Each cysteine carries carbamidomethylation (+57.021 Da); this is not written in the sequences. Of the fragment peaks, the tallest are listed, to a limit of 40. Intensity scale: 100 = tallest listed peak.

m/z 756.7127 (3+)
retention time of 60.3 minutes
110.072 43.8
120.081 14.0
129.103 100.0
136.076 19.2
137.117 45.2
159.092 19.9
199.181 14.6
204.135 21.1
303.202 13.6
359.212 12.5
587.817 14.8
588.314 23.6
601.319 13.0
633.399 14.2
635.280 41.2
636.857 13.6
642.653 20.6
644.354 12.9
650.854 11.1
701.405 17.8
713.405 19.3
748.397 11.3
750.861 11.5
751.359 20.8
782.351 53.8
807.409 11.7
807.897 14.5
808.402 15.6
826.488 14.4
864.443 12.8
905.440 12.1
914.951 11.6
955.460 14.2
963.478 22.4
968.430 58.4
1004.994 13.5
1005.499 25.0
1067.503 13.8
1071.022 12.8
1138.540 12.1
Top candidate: KMVAASIKDGEAVWFGCDVGK
Assignment confidence: very strong, 99%
Mods: only the fixed ones | Elemental formula: C100H158N26O30S2 | Precursor error: +3.7 ppm | Matched intensity: 55% | Bonds covered: 11 of 20 | From protein: Bleomycin hydrolase (BLMH, Q13867) | Location: 310-330 | Taxon: Homo sapiens | Order taken from the database: K1-M2, A4-S6, K8-E11, G16-D18, G20-K21
Assigned peaks: y_1-H2O 129.103, y_8 968.430, y_7 782.351, y_6 635.280, y_19 2+ iso1 1005.499, b_6 588.314, y_2 204.135, W immonium 159.092, b_7 701.405, y_18 2+ 955.460, F immonium 120.081, y_9 1067.503, y_3 303.202, y_19 2+ 1004.994, b_12 2+ 601.319, b_3 359.212, y_10 1138.540, b_13 2+ 650.854

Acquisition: The origin of the sample is Homo sapiens. Digestion enzyme: trypsin. Fragmentation method: HCD.